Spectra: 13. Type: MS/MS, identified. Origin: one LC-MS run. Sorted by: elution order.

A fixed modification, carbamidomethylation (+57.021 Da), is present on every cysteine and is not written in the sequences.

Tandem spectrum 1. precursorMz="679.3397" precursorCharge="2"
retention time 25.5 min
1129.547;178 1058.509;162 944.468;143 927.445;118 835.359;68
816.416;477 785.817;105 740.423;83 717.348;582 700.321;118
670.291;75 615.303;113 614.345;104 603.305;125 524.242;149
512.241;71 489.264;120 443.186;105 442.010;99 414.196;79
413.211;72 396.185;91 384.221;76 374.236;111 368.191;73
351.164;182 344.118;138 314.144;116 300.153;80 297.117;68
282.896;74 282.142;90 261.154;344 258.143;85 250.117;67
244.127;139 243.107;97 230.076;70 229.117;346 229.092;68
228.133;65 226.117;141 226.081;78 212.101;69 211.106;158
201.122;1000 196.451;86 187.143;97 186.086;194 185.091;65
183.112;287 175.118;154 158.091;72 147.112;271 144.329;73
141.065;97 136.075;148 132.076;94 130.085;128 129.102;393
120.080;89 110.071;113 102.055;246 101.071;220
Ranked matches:
* EVANQVNNDINK: firm
Modifications: none; Elemental formula: C55H92N18O22; Calculated mass: 1356.6634 Da; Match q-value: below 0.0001; Neutral mass: 1356.665 Da
Peak identities:
147.112	y1
261.154	y2
374.236	y3
489.264	y4
603.305	y5
717.348	y6
816.416	y7
944.468	y8
1058.509	y9
1129.547	y10
229.117	b2
300.153	b3
414.196	b4
129.102	y1-H2O
130.085	y1-NH3
244.127	y2-NH3
700.321	y6-NH3
927.445	y8-NH3
211.106	b2-H2O
282.142	b3-H2O
396.185	b4-H2O
524.242	b5-H2O
102.055	a1
201.122	a2
158.091	internal AN-CO
186.086	internal AN
228.133	internal QV
229.092	internal NN
230.076	internal ND
243.107	internal NQ
314.144	internal ANQ
344.118	internal NND
413.211	internal VANQ
443.186	internal VNND
101.071	imm. Q

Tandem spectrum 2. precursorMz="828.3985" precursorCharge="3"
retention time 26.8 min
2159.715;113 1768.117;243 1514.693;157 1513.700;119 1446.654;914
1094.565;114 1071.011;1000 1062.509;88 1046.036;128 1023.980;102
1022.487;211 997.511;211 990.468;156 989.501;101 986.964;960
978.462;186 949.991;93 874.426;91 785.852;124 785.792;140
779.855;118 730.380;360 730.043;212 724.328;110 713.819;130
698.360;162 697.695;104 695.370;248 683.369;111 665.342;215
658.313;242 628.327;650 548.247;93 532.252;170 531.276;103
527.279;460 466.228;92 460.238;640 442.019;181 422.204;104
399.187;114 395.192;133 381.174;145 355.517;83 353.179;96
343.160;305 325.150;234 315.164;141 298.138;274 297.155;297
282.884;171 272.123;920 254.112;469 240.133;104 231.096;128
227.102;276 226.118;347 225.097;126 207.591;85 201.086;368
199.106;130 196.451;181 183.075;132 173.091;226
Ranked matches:
* EAAAPAPEATKPTEESSSTPAPSEK: good
Modifications: none; Elemental formula: C104H167N27O43; Calculated mass: 2482.1711 Da; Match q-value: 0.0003; Neutral mass: 2482.174 Da
Peak identities:
460.238	y4
531.276	y5
628.327	y6
990.468	y10
1446.654	y14
986.964	y19^2
1022.487	y20^2
1071.011	y21^2
201.086	b2
272.123	b3
343.160	b4
978.462	y19-NH3^2
183.075	b2-H2O
254.112	b3-H2O
325.150	b4-H2O
422.204	b5-H2O
173.091	a2
315.164	a4
199.106	internal PT
227.102	internal PE
231.096	internal TE
240.133	internal AAP
298.138	internal APE
353.179	internal PAPS
395.192	internal PAPE
399.187	internal PEAT
466.228	internal PAPEA
527.279	internal PEATK

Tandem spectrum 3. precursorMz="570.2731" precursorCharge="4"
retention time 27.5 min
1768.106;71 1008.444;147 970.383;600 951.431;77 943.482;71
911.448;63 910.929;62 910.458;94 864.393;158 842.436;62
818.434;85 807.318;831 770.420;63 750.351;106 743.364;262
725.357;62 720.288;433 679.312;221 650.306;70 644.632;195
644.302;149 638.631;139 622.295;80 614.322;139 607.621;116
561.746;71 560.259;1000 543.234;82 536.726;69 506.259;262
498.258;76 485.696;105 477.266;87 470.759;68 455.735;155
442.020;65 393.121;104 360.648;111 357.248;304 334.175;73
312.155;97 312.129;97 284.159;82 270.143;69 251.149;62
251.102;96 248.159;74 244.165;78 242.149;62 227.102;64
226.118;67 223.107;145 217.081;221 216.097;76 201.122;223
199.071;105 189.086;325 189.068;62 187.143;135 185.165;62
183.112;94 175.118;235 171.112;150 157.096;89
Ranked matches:
* DTIQSSHLHDSNTVEHTQTK: good
Modifications: none; Elemental formula: C93H148N30O37; Calculated mass: 2277.0622 Da; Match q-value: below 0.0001; Neutral mass: 2277.063 Da
Peak identities:
248.159	y2
477.266	y4
614.322	y5
743.364	y6
842.436	y7
943.482	y8
910.929	y16^2
607.621	y16^3
650.306	y17^3
217.081	b2
725.357	y6-H2O
199.071	b2-H2O
312.155	b3-H2O
189.086	a2

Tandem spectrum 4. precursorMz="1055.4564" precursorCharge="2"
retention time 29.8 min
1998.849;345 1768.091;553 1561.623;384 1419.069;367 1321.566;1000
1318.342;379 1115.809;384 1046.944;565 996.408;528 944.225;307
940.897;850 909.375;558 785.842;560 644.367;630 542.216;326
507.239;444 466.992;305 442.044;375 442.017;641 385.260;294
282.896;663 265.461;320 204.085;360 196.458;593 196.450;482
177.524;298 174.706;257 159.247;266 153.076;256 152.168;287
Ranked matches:
* QTPSSSNSPDLSTEGDADSSK: good
Modifications: none; Elemental formula: C82H132N24O41; Calculated mass: 2108.8982 Da; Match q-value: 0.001; Neutral mass: 2108.898 Da
Peak identities:
507.239	y5
909.375	y9
996.408	y10
1321.566	y13
940.897	y19^2
1046.944	precursor-NH3^2

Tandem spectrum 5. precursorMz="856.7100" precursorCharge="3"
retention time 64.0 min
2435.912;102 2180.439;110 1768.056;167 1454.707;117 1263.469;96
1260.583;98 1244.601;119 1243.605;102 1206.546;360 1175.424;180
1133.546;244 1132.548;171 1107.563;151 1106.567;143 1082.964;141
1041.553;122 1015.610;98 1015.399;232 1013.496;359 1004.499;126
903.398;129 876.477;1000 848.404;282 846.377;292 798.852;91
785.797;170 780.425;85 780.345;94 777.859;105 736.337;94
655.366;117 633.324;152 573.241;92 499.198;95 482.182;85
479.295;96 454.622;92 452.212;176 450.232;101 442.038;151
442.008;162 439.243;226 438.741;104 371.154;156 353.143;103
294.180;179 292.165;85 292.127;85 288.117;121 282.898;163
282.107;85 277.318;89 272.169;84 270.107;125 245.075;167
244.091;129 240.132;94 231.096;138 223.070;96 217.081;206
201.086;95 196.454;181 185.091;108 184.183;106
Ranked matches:
* EAADRDQNDCSEATEPDGTVIFK: good
Modifications: only the fixed ones; Elemental formula: C104H162N30O44S; Calculated mass: 2567.1082 Da; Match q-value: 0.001; Neutral mass: 2567.108 Da
Peak identities:
294.180	y2
876.477	y8
438.741	y8^2
1106.567	y10
201.086	b2
1015.399	b9
1175.424	b10
1082.964	y19-NH3^2
499.198	b9-H2O^2
270.107	internal PDG
288.117	internal SEA
371.154	internal PDGT
1107.563	y10 isotope

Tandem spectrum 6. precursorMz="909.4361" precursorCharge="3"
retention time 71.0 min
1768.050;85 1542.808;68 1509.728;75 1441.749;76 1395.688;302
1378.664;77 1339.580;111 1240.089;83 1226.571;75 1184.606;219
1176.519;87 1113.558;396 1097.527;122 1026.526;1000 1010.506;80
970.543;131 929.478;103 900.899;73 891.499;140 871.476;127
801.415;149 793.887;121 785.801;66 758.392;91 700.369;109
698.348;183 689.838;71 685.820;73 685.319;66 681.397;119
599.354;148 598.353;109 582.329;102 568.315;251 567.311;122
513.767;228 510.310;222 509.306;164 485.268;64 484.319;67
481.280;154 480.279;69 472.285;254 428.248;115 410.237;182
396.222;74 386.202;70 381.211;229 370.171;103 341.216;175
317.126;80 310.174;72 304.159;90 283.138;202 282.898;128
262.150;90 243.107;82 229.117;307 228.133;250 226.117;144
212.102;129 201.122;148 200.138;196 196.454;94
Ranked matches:
* VEISNDSSSGIQNPNASPQTNNPLSR: good
Modifications: none; Elemental formula: C110H180N36O45; Calculated mass: 2725.2903 Da; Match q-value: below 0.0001; Neutral mass: 2725.286 Da
Peak identities:
262.150	y2
472.285	y4
700.369	y6
801.415	y7
929.478	y8
1026.526	y9
513.767	y9^2
1113.558	y10
1395.688	y13
698.348	y13^2
1509.728	y14
229.117	b2
228.133	y4-NH3^2
568.315	y5-H2O
1378.664	y13-NH3
689.838	y13-NH3^2
201.122	a2
212.102	internal NP
226.117	internal PQ
243.107	internal QN
283.138	internal PNA
370.171	internal PNAS
386.202	internal SGIQ

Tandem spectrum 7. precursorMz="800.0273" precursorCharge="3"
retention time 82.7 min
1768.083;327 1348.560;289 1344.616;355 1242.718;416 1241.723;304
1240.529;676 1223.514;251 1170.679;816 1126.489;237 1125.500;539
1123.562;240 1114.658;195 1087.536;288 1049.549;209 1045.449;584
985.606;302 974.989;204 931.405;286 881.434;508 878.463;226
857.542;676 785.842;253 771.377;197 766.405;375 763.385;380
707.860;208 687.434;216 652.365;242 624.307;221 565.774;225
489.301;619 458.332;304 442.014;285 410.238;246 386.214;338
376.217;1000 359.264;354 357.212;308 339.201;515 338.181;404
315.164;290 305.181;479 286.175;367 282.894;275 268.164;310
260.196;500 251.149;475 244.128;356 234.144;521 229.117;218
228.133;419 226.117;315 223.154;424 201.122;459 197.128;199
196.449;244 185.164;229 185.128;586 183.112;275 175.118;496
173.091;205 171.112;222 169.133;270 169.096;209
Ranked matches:
* LSTAHNFCNLDDEDNYIAASK: firm
Modifications: only the fixed ones; Elemental formula: C101H152N28O38S; Calculated mass: 2397.0543 Da; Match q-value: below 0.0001; Neutral mass: 2397.060 Da
Peak identities:
234.144	y2
305.181	y3
376.217	y4
489.301	y5
652.365	y6
766.405	y7
881.434	y8
1125.500	y10
1240.529	y11
201.122	b2
624.307	b6
771.377	b7
931.405	b8
1045.449	b9
183.112	b2-H2O

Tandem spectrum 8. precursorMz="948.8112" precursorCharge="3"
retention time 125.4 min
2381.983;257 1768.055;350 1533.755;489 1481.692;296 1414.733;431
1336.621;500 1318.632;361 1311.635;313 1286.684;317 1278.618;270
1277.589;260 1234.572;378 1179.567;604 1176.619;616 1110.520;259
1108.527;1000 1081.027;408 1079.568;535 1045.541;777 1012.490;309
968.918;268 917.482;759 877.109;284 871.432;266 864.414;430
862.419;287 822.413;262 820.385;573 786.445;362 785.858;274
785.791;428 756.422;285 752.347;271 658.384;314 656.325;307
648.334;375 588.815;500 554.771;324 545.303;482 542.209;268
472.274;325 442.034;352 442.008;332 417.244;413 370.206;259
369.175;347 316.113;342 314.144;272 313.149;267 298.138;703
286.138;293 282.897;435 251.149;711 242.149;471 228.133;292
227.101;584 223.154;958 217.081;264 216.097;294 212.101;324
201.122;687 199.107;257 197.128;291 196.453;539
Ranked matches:
* HIIFTAETHNFPTGVAPFSGATTGTGGR: good
Modifications: none; Elemental formula: C127H190N36O39; Calculated mass: 2843.3991 Da; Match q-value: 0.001; Neutral mass: 2843.412 Da
Peak identities:
864.414	y10
1108.527	y12
554.771	y12^2
1179.567	y13
1533.755	y17
251.149	b2
1311.635	b11
656.325	b11^2
1278.618	b25^2
1318.632	y15-NH3
223.154	a2
216.097	internal SGA
228.133	internal GVA

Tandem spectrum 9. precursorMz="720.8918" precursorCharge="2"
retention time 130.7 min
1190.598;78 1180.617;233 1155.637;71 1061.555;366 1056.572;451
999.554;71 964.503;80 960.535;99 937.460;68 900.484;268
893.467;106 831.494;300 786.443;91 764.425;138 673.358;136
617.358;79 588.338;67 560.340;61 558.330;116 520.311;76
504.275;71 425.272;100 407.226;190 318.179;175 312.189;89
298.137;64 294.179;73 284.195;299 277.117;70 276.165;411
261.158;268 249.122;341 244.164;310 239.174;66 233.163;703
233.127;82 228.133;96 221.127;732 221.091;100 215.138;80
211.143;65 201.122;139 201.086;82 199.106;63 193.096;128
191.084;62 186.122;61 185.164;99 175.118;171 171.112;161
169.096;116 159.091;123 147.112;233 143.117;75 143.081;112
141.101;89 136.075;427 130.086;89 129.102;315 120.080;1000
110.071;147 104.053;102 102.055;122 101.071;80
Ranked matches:
* LFGYEPTILYPK: firm
Modifications: none; Elemental formula: C72H105N13O18; Calculated mass: 1439.7701 Da; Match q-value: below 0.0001; Neutral mass: 1439.769 Da
Peak identities:
147.112	y1
244.164	y2
407.226	y3
520.311	y4
831.494	y7
960.535	y8
1180.617	y10
261.158	b2
318.179	b3
129.102	y1-H2O
130.086	y1-NH3
233.163	a2
294.179	internal PTI-H2O
312.189	internal PTI
425.272	internal PTIL
588.338	internal PTILY
102.055	imm. E
120.080	imm. F
136.075	imm. Y
Apparently also in the isolation window: TFEPAEFIIDTR/2 at m/z 719.87, with y1 175.118, b2 249.122, y2 276.165, y4 504.275, y5 617.358, y6 764.425, y7 893.467, y8 964.503, y9 1061.555, y10 1190.598

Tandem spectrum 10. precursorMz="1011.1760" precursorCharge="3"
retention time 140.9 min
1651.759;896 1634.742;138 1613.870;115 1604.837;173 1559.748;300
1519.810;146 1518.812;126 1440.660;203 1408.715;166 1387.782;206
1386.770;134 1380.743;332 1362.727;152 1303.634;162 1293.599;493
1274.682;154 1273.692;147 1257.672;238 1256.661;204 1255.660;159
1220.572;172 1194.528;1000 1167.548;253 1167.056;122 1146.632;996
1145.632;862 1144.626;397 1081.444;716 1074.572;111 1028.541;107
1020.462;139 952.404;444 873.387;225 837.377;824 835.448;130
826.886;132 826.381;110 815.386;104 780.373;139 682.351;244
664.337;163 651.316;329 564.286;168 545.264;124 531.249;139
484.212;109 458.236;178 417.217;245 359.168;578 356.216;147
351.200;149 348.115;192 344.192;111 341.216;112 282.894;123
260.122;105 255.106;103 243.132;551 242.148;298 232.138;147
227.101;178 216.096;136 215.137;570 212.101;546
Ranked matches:
* EIIQSKPPICTLPNFVLEDGESFGQGR: firm
Modifications: only the fixed ones; Elemental formula: C134H211N35O43S; Calculated mass: 3030.5121 Da; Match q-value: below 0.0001; Neutral mass: 3030.506 Da
Peak identities:
232.138	y2
417.217	y4
564.286	y5
651.316	y6
837.377	y8
952.404	y9
1081.444	y10
1194.528	y11
1293.599	y12
1440.660	y13
1651.759	y15
826.381	y15^2
1167.056	y21^2
243.132	b2
356.216	b3
1380.743	b12
1634.742	y15-NH3
1362.727	b12-H2O
215.137	a2
212.101	internal PN
216.096	internal QS
242.148	internal IQ
344.192	internal QSK
359.168	internal PNF
458.236	internal PNFV
682.351	internal PPICTL
826.886	y15^2 isotope
1167.548	y21^2 isotope

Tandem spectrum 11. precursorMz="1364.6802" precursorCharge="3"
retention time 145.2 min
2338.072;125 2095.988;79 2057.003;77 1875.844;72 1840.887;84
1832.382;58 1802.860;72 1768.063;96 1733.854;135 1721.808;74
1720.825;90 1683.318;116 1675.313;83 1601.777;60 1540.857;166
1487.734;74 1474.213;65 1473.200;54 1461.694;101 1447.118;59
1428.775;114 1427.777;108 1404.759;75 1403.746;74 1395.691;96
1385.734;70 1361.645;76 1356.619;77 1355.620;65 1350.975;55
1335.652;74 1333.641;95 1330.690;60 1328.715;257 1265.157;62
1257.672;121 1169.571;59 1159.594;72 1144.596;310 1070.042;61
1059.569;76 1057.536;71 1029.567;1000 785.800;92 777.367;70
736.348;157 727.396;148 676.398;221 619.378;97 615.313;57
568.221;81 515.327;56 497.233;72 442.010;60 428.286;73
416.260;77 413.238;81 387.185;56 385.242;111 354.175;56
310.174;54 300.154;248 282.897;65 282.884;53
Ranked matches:
* LADISQVYTQNAEMRPLGCCMILVAIDPQQGPVLYK: good
Modifications: only the fixed ones; Elemental formula: C179H291N47O54S4; Calculated mass: 4091.0352 Da; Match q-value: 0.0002; Neutral mass: 4091.019 Da
Peak identities:
310.174	y2
619.378	y5
676.398	y6
1029.567	y9
1144.596	y10
1257.672	y11
1328.715	y12
1427.777	y13
1540.857	y14
1601.777	y28^2
1683.318	y29^2
300.154	b3
413.238	b4
727.396	b7
1720.825	b15
385.242	a4
354.175	internal PQQ
387.185	internal ADIS
1428.775	y13 isotope

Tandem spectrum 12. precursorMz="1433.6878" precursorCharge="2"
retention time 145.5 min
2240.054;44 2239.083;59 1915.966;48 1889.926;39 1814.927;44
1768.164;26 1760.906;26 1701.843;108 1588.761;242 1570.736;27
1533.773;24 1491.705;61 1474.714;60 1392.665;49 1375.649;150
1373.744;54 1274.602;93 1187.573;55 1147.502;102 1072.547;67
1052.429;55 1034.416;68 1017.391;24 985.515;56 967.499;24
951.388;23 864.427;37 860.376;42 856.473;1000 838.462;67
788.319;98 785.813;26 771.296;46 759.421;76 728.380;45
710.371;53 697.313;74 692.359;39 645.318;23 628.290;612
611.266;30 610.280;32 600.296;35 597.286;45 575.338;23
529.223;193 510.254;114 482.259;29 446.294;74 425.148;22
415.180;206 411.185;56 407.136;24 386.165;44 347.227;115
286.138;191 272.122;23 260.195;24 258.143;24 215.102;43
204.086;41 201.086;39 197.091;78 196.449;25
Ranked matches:
* (+42.01)-TAAENVCYTLINVTSDSEPPSEVSLK: firm
Modifications: acetylation on the N-terminus; Elemental formula: C122H196N30O47S; Calculated mass: 2865.3590 Da; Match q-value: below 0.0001; Neutral mass: 2865.361 Da
Peak identities:
260.195	y2
347.227	y3
446.294	y4
575.338	y5
759.421	y7
856.473	y8
985.515	y9
1072.547	y10
1187.573	y11
1274.602	y12
1375.649	y13
1474.714	y14
1588.761	y15
1701.843	y16
1814.927	y17
1915.966	y18
2239.083	y20
215.102	b2
286.138	b3
415.180	b4
529.223	b5
628.290	b6
788.319	b7
951.388	b8
1052.429	b9
1491.705	b13
838.462	y8-H2O
967.499	y9-H2O
197.091	b2-H2O
610.280	b6-H2O
611.266	b6-NH3
771.296	b7-NH3
1034.416	b9-H2O
1147.502	b10-H2O
258.143	a3
600.296	a6
201.086	internal AE
272.122	internal AAE
386.165	internal AAEN
407.136	internal CYT-H2O
411.185	internal SEPP
425.148	internal CYT
510.254	internal PPSEV
597.286	internal PPSEVS

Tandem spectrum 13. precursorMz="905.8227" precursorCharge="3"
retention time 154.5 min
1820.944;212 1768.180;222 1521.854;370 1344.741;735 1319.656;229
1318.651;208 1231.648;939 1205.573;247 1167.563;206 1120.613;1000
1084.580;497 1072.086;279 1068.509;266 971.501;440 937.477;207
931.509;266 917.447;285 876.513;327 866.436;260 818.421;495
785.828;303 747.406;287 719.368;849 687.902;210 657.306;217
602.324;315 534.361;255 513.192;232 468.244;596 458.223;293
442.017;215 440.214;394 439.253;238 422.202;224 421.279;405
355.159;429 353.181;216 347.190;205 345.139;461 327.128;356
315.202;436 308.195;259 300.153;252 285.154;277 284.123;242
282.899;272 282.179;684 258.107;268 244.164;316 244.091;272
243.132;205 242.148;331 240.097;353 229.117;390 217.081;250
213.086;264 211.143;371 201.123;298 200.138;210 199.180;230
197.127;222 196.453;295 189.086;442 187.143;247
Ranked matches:
* TSSSLPPIILLQFLHMAFPQFAEK: good
Modifications: none; Elemental formula: C129H199N29O33S; Calculated mass: 2714.4506 Da; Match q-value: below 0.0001; Neutral mass: 2714.446 Da
Peak identities:
347.190	y3
719.368	y6
866.436	y7
937.477	y8
1068.509	y9
1205.573	y10
1318.651	y11
1072.086	y18^2
1120.613	y19^2
189.086	b2
258.107	b3-H2O
345.139	b4-H2O
458.223	b5-H2O
308.195	internal LPP
421.279	internal LPPI
534.361	internal PPIIL
1319.656	y11 isotope

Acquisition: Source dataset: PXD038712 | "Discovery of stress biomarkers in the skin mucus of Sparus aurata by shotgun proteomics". Organism: Sparus aurata. Enzyme used for proteolysis: trypsin. The mass spectrometer used for acquisition was Q Exactive.